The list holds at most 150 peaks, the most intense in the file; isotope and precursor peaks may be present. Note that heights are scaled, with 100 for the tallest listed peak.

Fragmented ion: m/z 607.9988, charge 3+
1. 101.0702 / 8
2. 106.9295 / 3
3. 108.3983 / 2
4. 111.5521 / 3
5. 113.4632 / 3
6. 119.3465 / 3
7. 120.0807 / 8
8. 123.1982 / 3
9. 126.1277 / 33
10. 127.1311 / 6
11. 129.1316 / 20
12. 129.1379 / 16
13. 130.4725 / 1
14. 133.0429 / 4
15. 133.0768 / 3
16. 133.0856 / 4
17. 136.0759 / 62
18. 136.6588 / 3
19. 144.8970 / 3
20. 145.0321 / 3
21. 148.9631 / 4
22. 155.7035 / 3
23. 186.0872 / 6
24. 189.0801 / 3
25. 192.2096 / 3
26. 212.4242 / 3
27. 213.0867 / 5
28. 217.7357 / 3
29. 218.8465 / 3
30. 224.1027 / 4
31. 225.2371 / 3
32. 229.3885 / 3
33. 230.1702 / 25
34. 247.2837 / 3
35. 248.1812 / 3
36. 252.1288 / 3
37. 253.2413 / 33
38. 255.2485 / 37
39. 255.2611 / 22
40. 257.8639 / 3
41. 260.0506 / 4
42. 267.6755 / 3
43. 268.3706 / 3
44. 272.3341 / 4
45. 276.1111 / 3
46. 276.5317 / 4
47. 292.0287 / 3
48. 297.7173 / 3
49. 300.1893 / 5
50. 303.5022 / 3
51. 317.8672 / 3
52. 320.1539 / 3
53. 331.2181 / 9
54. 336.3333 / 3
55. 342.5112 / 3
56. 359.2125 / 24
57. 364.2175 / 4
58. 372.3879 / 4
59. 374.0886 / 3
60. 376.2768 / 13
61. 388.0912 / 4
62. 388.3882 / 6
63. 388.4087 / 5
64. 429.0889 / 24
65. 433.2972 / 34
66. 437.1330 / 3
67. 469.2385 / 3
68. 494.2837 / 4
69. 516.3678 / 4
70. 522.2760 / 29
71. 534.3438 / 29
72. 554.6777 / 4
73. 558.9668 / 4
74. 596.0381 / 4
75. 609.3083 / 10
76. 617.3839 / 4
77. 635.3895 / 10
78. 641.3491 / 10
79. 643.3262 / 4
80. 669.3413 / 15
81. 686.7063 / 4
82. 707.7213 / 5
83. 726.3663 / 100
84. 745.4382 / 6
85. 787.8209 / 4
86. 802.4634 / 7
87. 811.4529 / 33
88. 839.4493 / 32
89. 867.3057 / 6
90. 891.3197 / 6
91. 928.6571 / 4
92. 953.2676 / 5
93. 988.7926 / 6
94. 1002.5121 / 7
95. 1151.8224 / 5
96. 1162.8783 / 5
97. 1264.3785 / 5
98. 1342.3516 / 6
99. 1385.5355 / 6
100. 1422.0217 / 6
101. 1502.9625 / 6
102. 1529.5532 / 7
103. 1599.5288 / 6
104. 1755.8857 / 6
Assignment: (+229.16)-EYFGLYGQTTGK(+229.16) - 0.99
Mods: a TMT 6/10/11-plex tag on the N-terminus and a TMT 6/10/11-plex tag on K12
Calculated mass: 1820.9714 Da
Error: +1.7 ppm
Explained intensity: 58%
Cleavages seen: 10 of 11
Precursor neutral mass: 1820.975 Da
Residues the ladder does not order: G7-Q8
Peak identities: {"101.0702": "Imm-Q", "120.0807": "Imm-F", "126.1277": "tag reporter", "127.1311": "tag reporter", "129.1316": "tag reporter", "129.1379": "tag reporter", "136.0759": "Imm-Y", "186.0872": "GQ internal", "230.1702": "whole tag", "267.6755": "y(3) 2+", "331.2181": "a(1)", "359.2125": "b(1)", "376.2768": "y(1)", "433.2972": "y(2)", "494.2837": "a(2)", "522.2760": "b(2)", "534.3438": "y(3)", "617.3839": "y(4)-H2O", "635.3895": "y(4)", "641.3491": "a(3)", "669.3413": "b(3)", "726.3663": "b(4)", "745.4382": "y(5)-H2O", "802.4634": "y(6)-H2O", "811.4529": "a(5)", "839.4493": "b(5)", "1002.5121": "b(6)"}

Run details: Sample species: Cyprinodon variegatus. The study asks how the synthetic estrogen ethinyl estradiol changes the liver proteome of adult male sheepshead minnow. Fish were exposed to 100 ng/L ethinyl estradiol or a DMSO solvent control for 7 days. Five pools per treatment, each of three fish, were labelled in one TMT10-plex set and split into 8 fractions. Recorded for this sample: run type: fraction series; material: liver; sex: male; TMT mix: 5 ethinyl estradiol 100 ng/L pools and 5 solvent control (DMSO) pools; time: 7 days exposure. enzyme=trypsin. Instrument = LTQ Orbitrap Elite.